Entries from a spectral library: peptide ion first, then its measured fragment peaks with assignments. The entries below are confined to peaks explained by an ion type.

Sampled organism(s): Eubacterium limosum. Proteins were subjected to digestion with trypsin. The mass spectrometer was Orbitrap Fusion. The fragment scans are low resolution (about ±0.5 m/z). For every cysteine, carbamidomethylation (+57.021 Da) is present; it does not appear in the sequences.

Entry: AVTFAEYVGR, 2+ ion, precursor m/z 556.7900
pic 232.17 / 73 "y2"
pic 272.19 / 30 "b3"
pic 331.27 / 46 "y3"
pic 401.26 / 41 "b4-18"
pic 419.28 / 21 "b4"
pic 472.20 / 1000 "y8^2 or b5-18"
pic 490.24 / 49 "b5"
pic 494.28 / 76 "y4"
pic 495.28 / 18 "y4+i"
pic 547.97 / 442 "parent-18^2"
pic 619.33 / 48 "b6"
pic 623.35 / 104 "y5"
pic 624.37 / 29 "y5+i"
pic 694.37 / 124 "y6"
pic 695.36 / 38 "y6+i"
pic 782.40 / 28 "b7"
pic 841.47 / 76 "y7"
pic 842.43 / 30 "y7+i"
pic 863.45 / 19 "b8-18"
pic 881.50 / 80 "b8"
pic 882.48 / 30 "b8+i"
pic 942.51 / 147 "y8"
Est. probability: 99%

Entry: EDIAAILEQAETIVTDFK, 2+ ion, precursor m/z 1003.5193
pic 510.31 / 497 "y4"
pic 609.41 / 527 "y5"
pic 613.42 / 391 "b6"
pic 823.61 / 452 "y7"
pic 952.59 / 566 "y8"
pic 966.47 / 250 "b9-17"
pic 983.61 / 317 "b9"
pic 1023.81 / 766 "y9"
pic 1024.81 / 282 "y9+i"
pic 1054.67 / 231 "b10"
pic 1151.68 / 315 "y10"
pic 1152.65 / 240 "y10+i"
pic 1183.62 / 320 "b11"
pic 1280.84 / 981 "y11"
pic 1281.77 / 450 "y11+i"
pic 1284.70 / 430 "b12"
pic 1393.82 / 1000 "y12"
pic 1394.93 / 580 "y12+i"
pic 1397.94 / 235 "b13"
pic 1496.93 / 512 "b14"
pic 1497.82 / 466 "b14+i"
pic 1507.09 / 258 "y13"
Est. probability: 99%

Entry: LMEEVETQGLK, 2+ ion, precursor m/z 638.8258
pic 317.25 / 240 "y3"
pic 546.48 / 244 "y5"
pic 630.10 / 750 "parent-18^2"
pic 675.46 / 544 "y6"
pic 774.56 / 528 "y7"
pic 903.57 / 420 "y8"
pic 1032.58 / 1000 "y9"
pic 1033.57 / 269 "y9+i"
Est. probability: 99%

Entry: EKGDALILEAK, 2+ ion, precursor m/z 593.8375
pic 218.16 / 35 "y2"
pic 460.32 / 35 "y4"
pic 529.26 / 21 "y10^2"
pic 573.42 / 30 "y5"
pic 585.02 / 1000 "parent-18^2"
pic 686.39 / 32 "y6"
pic 929.53 / 70 "y9"
pic 930.51 / 18 "y9+i"
pic 951.57 / 22 "b9-18"
pic 969.56 / 39 "b9"
pic 970.60 / 31 "b9+i"
Est. probability: 99%